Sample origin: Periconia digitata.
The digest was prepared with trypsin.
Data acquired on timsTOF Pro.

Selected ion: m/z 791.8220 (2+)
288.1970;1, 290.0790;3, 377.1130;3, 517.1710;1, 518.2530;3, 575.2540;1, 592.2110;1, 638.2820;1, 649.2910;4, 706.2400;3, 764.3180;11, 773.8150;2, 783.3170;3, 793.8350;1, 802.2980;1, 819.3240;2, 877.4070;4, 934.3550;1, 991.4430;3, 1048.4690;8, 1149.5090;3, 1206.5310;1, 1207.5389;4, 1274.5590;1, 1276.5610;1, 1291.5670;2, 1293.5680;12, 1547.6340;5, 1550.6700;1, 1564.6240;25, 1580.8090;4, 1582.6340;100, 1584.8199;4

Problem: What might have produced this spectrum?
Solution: C(cam)ESGTGNLDMDDLR 99%

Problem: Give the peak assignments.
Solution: 288.1970 y2+; 518.2530 y4+; 649.2910 y5+; 764.3180 y6+; 877.4070 y7+; 991.4430 y8+; 1048.4690 y9+; 1149.5090 y10+; 575.2540 y10++; 1206.5310 y11+; 1293.5680 y12+; 290.0790 b2+; 377.1130 b3+; 706.2400 b7+; 819.3240 b8+; 934.3550 b9+; 638.2820 y12-H2O++; 517.1710 b5-H2O+; 802.2980 b8-NH3+; 783.3170 precursor-NH3++; 1582.6340 precursor+